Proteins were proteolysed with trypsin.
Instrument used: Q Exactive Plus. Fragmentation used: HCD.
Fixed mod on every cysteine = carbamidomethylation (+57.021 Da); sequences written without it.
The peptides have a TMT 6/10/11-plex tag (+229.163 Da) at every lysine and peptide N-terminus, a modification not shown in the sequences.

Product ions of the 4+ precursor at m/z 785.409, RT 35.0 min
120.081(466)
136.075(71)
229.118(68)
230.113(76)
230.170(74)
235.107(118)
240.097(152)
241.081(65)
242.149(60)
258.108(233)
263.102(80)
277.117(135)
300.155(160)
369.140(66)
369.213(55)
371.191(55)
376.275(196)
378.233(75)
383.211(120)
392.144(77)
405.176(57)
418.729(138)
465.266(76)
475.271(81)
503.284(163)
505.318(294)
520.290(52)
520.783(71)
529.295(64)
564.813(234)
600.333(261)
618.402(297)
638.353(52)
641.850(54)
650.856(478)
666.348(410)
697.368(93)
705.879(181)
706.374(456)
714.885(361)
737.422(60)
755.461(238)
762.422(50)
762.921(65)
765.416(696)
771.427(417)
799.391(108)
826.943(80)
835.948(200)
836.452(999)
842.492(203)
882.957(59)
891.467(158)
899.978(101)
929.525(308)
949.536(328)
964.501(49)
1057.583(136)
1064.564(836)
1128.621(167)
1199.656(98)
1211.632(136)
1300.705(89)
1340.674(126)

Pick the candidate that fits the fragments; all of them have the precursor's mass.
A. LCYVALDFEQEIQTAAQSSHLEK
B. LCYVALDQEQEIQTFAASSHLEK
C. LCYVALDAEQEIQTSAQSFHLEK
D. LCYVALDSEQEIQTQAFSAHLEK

A. The number of matched b and y ions is 29 for A, 14 for B, 12 for C and 11 for D.

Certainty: confident
Fragment matches: 376.275 (y1), 505.318 (y2), 618.402 (y3), 755.461 (y4), 378.233 (y4(2+)), 842.492 (y5), 929.525 (y6), 465.266 (y6(2+)), 1057.583 (y7), 529.295 (y7(2+)), 1128.621 (y8), 564.813 (y8(2+)), 1199.656 (y9), 600.333 (y9(2+)), 1300.705 (y10), 650.856 (y10(2+)), 714.885 (y11(2+)), 771.427 (y12(2+)), 835.948 (y13(2+)), 899.978 (y14(2+)), 964.501 (y15(2+)), 503.284 (b2), 666.348 (b3), 765.416 (b4), 836.452 (b5), 949.536 (b6), 1064.564 (b7), 1211.632 (b8), 1340.674 (b9), 520.290 (y7-H2O(2+)), 520.783 (y7-NH3(2+)), 641.850 (y10-H2O(2+)), 705.879 (y11-H2O(2+)), 706.374 (y11-NH3(2+)), 762.422 (y12-H2O(2+)), 762.921 (y12-NH3(2+)), 826.943 (y13-H2O(2+)), 891.467 (y14-NH3(2+)), 638.353 (a3), 737.422 (a4), 229.118 (int(LD)), 230.113 (int(QT)), 235.107 (int(DF-CO)), 240.097 (int(EQ-H2O)), 242.149 (int(IQ)), 258.108 (int(EQ)), 263.102 (int(DF)), 277.117 (int(FE)), 300.155 (int(ALD)), 371.191 (int(QEI)), 392.144 (int(DFE)), 405.176 (int(FEQ)), 120.081 (immonium F), 136.075 (immonium Y), 230.170 (whole tag)